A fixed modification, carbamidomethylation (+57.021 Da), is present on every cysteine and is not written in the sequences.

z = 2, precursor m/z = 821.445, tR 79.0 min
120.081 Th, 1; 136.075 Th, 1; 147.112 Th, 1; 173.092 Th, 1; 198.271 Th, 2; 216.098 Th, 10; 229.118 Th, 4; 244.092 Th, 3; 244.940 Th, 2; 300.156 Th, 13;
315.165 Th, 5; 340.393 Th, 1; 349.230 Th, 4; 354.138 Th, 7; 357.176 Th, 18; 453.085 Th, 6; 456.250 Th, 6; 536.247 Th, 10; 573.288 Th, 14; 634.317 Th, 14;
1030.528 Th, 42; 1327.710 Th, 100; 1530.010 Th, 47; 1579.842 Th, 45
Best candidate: (fo)-TVAGVSGPLVVVECVK - 0.40; or none of these - 0.60
Neutral mass: 1640.875 Da
Identified fragments: 147.112: y1+, 634.317: y5+, 229.118: b2+, 300.156: b3+, 357.176: b4+, 456.250: b5+

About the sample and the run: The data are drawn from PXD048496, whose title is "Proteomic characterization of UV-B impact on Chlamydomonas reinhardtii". The sample material stems from Chlamydomonas reinhardtii. Conditions of this sample: material: cells, membrane-enriched pellet; treatment: control (UV-B blocked); time: 16 h; medium: High Salt Medium. enzyme=trypsin. Instrument used: Q Exactive HF.